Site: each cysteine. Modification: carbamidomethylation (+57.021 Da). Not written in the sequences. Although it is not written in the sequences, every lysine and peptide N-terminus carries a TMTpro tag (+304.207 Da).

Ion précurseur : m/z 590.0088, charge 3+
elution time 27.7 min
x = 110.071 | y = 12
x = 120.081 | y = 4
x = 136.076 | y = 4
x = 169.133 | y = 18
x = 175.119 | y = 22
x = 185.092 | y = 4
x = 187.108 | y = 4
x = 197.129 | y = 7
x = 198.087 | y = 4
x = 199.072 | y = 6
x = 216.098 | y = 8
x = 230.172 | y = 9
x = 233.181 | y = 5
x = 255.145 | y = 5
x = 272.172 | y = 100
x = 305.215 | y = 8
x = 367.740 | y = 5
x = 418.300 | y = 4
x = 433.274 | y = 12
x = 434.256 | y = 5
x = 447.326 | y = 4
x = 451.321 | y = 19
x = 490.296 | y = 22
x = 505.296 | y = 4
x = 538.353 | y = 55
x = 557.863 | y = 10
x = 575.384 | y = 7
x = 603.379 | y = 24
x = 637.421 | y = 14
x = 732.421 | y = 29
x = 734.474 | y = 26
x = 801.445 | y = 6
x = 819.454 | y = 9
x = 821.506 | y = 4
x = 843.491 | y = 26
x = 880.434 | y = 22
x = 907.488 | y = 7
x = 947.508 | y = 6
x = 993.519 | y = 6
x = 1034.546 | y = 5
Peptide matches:
1) QGLESQSPVSK	0.99
Elemental formula: C64[13C]14H132N16[15N]4O25 | Calculated mass: 1767.0024 Da | Protein: Transmembrane protein 161B (TMEM161B, Q8NDZ6) | Location: 215-225 | Neutral mass: 1767.005 Da
Fragment matches: int. PV-CO (169.133); int. SP (185.092); int. VS (187.108); int. PV (197.129); int. SQ-H2O (198.087); int. SQ (216.098); whole tag (305.215); y(4)++ (367.740); b(1) (433.274); y(1) (451.321); b(2) (490.296); y(2) (538.353); a(3) (575.384); b(3) (603.379); y(3) (637.421); b(4) (732.421); y(4) (734.474); b(5)-H2O (801.445); b(5) (819.454); y(5) (821.506); b(6) (947.508); b(7) (1034.546)

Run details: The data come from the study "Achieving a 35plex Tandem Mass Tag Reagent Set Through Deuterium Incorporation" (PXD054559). Sample organism: Homo sapiens. The sample: material: cells. The digest was prepared with trypsin. Dissociation method: HCD.